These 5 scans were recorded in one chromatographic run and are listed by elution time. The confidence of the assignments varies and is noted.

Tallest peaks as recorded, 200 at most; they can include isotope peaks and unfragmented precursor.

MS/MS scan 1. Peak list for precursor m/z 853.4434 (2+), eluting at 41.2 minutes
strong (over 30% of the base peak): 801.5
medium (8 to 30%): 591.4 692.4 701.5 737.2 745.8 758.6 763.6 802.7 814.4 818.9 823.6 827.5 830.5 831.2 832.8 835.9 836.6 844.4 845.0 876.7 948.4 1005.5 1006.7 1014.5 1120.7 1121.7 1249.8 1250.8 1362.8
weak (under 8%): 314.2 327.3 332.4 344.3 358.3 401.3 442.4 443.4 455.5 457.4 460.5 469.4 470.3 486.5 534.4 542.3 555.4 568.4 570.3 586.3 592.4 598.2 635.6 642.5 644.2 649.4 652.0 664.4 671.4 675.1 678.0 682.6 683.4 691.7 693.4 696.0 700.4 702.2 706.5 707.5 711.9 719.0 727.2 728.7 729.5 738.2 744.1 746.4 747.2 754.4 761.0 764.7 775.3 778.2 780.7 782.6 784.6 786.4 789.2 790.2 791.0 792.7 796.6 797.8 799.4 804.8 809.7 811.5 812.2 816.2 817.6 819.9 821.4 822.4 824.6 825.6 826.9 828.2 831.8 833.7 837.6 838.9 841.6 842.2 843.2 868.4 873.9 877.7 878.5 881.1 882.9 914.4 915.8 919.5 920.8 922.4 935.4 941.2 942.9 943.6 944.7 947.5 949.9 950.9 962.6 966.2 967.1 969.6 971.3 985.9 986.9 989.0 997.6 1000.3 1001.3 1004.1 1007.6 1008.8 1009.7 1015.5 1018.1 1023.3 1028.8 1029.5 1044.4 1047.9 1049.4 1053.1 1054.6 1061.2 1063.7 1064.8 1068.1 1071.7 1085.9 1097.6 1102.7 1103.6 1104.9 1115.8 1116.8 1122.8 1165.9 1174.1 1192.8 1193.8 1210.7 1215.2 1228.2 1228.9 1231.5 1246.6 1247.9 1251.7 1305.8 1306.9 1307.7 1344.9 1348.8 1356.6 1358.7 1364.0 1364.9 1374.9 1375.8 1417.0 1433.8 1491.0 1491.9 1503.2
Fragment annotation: 332.4 -> y2 +K(+57.02)K, 591.4 -> y4 +MQ, 692.4 -> y5 +T, 763.6 -> y6 +A, 876.7 -> y7 +L, 1005.5 -> y8 +E, 1120.7 -> y9 +D, 1249.8 -> y10 +E, 1362.8 -> y11 +L, 344.3 -> b3 +SKQ, 457.4 -> b4 +L, 701.5 -> b6 +ED, 830.5 -> b7 +E, 943.6 -> b8 +L, 1014.5 -> b9 +A, 1246.6 -> b11 +TM, 737.2 -> y12-H2O 2+, 327.3 -> b3-NH3, 568.4 -> b5-H2O, 844.4 -> precursor-H2O 2+, 592.4 -> y4 isotope, 693.4 -> y5 isotope, 764.7 -> y6 isotope, 877.7 -> y7 isotope, 944.7 -> b8 isotope, 1006.7 -> y8 isotope, 1015.5 -> b9 isotope, 1121.7 -> y9 isotope, 1250.8 -> y10 isotope, 1364.0 -> y11 isotope
Possible peptides:
  SKQLEDELATMQK(+57.02)K - 65%
  SKQLEDELATMQKK(+57.02) - 5%

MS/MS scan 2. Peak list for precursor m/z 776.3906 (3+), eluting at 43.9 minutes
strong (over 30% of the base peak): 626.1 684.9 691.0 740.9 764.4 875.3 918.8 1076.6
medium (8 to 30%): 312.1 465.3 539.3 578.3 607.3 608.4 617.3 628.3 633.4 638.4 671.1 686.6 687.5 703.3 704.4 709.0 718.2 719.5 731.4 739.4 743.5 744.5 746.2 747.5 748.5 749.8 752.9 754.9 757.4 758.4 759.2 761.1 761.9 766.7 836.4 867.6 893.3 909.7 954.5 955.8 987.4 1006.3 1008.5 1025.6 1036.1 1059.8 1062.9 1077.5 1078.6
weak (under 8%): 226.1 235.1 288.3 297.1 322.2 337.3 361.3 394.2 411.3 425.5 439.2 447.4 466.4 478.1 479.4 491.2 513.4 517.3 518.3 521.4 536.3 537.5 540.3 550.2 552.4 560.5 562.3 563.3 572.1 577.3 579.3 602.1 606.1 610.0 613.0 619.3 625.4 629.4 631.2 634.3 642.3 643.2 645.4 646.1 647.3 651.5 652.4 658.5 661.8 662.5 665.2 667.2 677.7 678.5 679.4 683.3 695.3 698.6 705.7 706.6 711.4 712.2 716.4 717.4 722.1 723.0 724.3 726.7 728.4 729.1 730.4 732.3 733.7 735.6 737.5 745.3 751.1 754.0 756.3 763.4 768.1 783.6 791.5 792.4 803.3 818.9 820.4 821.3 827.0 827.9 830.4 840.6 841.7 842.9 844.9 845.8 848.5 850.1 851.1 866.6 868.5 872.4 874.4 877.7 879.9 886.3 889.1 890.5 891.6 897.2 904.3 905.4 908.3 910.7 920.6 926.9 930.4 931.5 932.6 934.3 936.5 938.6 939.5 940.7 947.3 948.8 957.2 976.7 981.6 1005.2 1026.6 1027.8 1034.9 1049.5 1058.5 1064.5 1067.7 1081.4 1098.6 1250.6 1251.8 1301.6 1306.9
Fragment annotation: 312.1 -> y2 +HR, 411.3 -> y3 +V, 539.3 -> y4 +Q, 638.4 -> y5 +V, 739.4 -> y6 +T, 867.6 -> y7 +Q, 954.5 -> y8 +S, 1025.6 -> y9 +A, 1250.6 -> y11 +PQ, 626.1 -> y11 2+, 875.3 -> y17 2+, 918.8 -> y18 2+ +S, 820.4 -> b8, 836.4 -> b17-H2O 2+, 1008.5 -> b20 2+ or y9-NH3, 540.3 -> y4 isotope, 821.3 -> b8 isotope, 868.5 -> y7 isotope, 1026.6 -> y9 isotope
Possible peptides:
  (+43.01)-TLPHSPGSAGEPQASQTVQVHR - 70%

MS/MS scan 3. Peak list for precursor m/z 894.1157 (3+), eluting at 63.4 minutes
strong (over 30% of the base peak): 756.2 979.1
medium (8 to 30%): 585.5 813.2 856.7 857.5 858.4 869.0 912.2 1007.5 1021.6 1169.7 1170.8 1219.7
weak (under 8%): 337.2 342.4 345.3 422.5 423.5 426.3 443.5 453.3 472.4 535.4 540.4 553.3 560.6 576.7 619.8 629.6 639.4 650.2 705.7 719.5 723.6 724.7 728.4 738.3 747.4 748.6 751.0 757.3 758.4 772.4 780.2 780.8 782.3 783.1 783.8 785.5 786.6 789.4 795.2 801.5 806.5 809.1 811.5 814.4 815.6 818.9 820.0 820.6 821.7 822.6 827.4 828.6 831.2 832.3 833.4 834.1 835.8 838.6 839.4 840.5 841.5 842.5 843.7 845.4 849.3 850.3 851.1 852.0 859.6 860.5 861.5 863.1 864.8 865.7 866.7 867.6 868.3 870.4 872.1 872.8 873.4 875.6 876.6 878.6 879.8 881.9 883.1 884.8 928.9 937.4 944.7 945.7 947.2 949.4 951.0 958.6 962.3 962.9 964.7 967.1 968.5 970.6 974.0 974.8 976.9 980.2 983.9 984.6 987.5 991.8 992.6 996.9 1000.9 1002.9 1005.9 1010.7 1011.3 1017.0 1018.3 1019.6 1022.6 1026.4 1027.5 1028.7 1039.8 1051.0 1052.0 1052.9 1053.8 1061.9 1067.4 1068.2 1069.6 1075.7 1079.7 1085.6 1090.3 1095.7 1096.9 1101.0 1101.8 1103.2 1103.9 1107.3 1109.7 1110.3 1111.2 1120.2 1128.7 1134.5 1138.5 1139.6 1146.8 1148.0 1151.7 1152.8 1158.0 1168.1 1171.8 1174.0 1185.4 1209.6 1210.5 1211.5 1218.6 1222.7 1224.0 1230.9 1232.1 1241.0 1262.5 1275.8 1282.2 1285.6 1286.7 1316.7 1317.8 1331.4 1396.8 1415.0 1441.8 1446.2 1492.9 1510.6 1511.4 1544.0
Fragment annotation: 785.5 -> y7, 1169.7 -> y11, 585.5 -> y11 2+, 756.2 -> y14 2+ +PPF, 912.2 -> y17 2+ +SPQ, 1075.7 -> y20 2+ +VVE, 786.6 -> y7 isotope
Possible peptides:
  (+43.01)-TEKEVVESPQPPFPGETPQSGLQR - 35%

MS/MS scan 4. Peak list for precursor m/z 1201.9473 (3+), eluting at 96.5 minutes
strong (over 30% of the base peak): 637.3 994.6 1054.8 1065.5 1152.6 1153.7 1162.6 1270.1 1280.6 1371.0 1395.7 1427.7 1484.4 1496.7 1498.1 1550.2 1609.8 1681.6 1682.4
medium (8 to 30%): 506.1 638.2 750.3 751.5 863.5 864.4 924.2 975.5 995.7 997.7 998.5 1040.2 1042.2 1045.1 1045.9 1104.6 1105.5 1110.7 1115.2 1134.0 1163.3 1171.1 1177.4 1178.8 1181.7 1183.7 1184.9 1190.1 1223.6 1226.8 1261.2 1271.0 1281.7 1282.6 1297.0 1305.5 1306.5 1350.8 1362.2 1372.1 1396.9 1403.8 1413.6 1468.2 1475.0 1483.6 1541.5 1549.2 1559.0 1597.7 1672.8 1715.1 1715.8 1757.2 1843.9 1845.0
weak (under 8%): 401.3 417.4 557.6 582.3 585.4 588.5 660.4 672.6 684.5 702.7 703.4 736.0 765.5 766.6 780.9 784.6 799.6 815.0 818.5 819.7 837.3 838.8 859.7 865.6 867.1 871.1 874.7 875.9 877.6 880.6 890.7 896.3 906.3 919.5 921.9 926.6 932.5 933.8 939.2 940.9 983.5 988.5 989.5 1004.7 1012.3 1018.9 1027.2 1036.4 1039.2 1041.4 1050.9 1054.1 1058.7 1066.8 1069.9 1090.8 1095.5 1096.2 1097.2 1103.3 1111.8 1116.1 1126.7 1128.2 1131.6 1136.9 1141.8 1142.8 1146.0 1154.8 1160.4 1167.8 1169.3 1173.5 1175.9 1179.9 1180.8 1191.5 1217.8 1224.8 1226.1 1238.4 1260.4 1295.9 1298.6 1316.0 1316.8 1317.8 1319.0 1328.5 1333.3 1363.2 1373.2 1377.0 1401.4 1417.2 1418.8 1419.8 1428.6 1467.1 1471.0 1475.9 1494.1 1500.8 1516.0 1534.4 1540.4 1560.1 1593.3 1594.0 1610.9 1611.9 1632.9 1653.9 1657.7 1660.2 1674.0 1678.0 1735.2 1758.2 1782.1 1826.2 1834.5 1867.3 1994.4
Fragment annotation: 506.1 -> y4, 637.3 -> y5 +M, 750.3 -> y6 +I, 863.5 -> y7 +L, 994.6 -> y8 +M, 1065.5 -> y9 +A, 1152.6 -> y10 +S, 1223.6 -> y11 +A, 1280.6 -> y12 +G, 1395.7 -> y13 +D, 1496.7 -> y14 +T, 1609.8 -> y15 +L, 1843.9 -> y17 +SF, 1403.8 -> y27 2+, 1468.2 -> y28 2+ +K, 1597.7 -> y30 2+ +FI, 1681.6 -> y32 2+ +PA, 1058.7 -> b9, 1559.0 -> b15, 1054.8 -> b20 2+, 1162.6 -> b22 2+ +TD, 1226.8 -> b24 2+ +GA, 1270.1 -> b25 2+ +S, 1371.0 -> b27 2+ +AM, 1427.7 -> b28 2+ +L, 1484.4 -> b29 2+ +I, 1550.2 -> b30 2+ +M, 1593.3 -> b31 2+ +S, 1715.8 -> b33 2+ +ED, 1672.8 -> y32-H2O 2+, 877.6 -> b8-H2O, 1261.2 -> b25-H2O 2+, 1362.2 -> b27-H2O 2+, 638.2 -> y5 isotope, 751.5 -> y6 isotope, 864.4 -> y7 isotope, 995.7 -> y8 isotope, 1153.7 -> y10 isotope, 1224.8 -> y11 isotope, 1281.7 -> y12 isotope, 1560.1 -> b15 isotope, 1610.9 -> y15 isotope, 1845.0 -> y17 isotope
Possible peptides:
  LKPAFIKPYGTVTAAN(+0.98)SSFLTDGASAMLIMSEDR - 70%

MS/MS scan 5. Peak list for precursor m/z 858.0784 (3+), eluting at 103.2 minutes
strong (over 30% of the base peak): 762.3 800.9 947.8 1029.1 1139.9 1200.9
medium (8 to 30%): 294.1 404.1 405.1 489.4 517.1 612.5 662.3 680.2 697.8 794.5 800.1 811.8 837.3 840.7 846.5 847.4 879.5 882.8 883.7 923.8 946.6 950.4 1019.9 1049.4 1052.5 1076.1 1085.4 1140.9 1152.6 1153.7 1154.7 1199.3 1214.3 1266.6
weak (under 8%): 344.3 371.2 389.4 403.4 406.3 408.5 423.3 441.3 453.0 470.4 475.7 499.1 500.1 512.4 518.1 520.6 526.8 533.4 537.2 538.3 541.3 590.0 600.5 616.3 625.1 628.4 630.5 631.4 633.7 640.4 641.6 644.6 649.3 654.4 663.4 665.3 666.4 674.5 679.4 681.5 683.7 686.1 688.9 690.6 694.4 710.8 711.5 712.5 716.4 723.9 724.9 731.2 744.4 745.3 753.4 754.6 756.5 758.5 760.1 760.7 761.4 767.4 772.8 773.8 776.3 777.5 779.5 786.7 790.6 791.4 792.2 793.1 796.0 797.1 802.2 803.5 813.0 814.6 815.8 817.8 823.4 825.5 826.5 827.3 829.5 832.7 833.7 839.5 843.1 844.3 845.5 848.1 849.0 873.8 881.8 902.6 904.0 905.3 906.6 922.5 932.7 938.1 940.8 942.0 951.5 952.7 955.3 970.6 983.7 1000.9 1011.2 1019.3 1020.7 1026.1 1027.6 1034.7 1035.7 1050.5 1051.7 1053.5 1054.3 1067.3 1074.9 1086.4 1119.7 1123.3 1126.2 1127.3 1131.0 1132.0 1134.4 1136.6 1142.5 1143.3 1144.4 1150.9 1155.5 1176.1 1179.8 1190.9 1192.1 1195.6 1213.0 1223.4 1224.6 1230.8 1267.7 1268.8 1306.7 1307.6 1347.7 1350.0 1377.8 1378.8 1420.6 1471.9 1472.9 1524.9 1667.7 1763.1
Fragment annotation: 294.1 -> y2 +FK, 537.2 -> y4 +NE, 665.3 -> y5 +K, 922.5 -> y7 +EQ, 1152.6 -> y9 +TE, 697.8 -> y11 2+ +QL, 762.3 -> y12 2+ +E, 811.8 -> y13 2+ +V, 847.4 -> y14 2+ +A, 882.8 -> y15 2+ +A, 946.6 -> y16 2+ +K, 800.1 -> y20 3+, 1139.9 -> b19 2+
Possible peptides:
  (+43.01)-MDDIYKAAVEQLTEEQKNEFK - 80%

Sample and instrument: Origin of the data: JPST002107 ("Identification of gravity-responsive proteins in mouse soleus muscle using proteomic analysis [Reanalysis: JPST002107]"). The biological source of the sample is Mus musculus. The peptides come from proteins digested with trypsin. MS2 spectra: CID, acquired on LTQ Orbitrap Elite. Fragment tolerance: 0.5 m/z.